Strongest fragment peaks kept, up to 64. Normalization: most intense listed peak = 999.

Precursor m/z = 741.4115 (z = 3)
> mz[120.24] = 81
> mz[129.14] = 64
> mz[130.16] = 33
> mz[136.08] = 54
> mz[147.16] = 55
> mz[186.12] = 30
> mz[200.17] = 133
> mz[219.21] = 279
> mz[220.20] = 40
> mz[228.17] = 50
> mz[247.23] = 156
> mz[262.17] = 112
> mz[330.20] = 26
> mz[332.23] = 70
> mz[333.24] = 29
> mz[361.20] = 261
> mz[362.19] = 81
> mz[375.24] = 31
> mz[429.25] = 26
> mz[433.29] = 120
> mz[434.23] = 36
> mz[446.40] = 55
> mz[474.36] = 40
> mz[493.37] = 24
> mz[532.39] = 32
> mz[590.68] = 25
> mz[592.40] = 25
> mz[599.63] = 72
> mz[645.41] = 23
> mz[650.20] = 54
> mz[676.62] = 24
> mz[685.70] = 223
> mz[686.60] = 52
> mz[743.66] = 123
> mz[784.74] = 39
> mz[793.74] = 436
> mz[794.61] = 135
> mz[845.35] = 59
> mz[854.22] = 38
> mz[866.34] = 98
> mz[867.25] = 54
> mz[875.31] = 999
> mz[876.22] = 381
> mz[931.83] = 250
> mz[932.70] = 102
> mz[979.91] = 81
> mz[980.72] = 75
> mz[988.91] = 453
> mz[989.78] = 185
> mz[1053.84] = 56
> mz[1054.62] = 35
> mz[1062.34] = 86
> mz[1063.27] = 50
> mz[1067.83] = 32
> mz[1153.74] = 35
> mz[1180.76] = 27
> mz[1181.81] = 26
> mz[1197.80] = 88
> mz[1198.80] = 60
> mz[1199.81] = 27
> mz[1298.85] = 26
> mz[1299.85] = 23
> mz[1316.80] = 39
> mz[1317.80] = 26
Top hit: VFNIYTDATPLRVSLVTGQK
Assignment confidence: high
Molecular formula: C101H164N26O30 | Error: +0.9 ppm | Bond coverage: 13 of 19 | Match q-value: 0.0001 | Source protein: ATP-dependent RNA helicase DDX51 (DDX51, Q8N8A6) | Position in protein: 300-319 | Protein's organism: Homo sapiens
Fragment matches: 147.16 -> y1, 332.23 -> y3, 433.29 -> y4, 532.39 -> y5, 645.41 -> y6, 1197.80 -> y11, 599.63 -> y11++, 1298.85 -> y12, 685.70 -> y13++, 793.74 -> y15++, 875.31 -> y16++, 931.83 -> y17++, 988.91 -> y18++, 1062.34 -> y19++, 247.23 -> b2, 361.20 -> b3, 474.36 -> b4, 129.14 -> y1-H2O, 1180.76 -> y11-NH3, 219.21 -> a2, 866.34 -> y16-H2O++ or y16-NH3++, 979.91 -> y18-H2O++ or y18-NH3++, 120.24 -> F immonium, 136.08 -> Y immonium, 362.19 -> b3 M+1, 434.23 -> y4 M+1, 1198.80 -> y11 M+1, 1299.85 -> y12 M+1

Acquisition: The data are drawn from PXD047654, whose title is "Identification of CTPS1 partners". The sample was sourced from Homo sapiens. Conditions of this sample: strain: HEK293T; material: cells; extract: GFP-Trap immunoprecipitate, on-bead tryptic digest. Proteins were subjected to digestion with trypsin. MS2 spectra: HCD, acquired on Orbitrap Fusion. Fragment m/z values are accurate only to about 0.5.